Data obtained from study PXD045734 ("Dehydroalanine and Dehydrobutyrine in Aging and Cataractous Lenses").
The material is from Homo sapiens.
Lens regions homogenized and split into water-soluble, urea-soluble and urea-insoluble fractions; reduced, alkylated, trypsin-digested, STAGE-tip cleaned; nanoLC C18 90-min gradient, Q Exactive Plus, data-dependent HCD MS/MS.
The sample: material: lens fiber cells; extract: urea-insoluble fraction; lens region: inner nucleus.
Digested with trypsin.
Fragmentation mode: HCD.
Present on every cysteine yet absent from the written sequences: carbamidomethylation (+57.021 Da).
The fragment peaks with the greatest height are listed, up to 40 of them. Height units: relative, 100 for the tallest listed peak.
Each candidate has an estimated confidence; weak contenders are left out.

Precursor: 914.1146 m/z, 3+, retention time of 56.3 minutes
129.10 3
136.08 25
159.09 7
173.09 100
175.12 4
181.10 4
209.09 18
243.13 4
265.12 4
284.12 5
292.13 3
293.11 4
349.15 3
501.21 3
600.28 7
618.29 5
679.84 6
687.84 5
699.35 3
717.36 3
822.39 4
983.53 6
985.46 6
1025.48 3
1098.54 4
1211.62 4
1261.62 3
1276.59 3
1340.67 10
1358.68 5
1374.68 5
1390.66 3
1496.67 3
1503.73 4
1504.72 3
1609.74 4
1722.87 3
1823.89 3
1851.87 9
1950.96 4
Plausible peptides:
  VSSGTWVGYQYPGYRGYQYLLEPG, probability 60%
Precursor neutral mass: 2739.322 Da
Fragment matches: 136.08 imm Y, 159.09 imm W, 173.09 y2, 243.13 internal-LE, 284.12 y3-H2O, 292.13 internal-YQ, 349.15 internal-GYQ, 600.28 b6-H2O, 618.29 b6, 679.84 y11++, 699.35 b7-H2O, 717.36 b7, 1025.48 b18++, 1340.67 y11-H2O, 1358.68 y11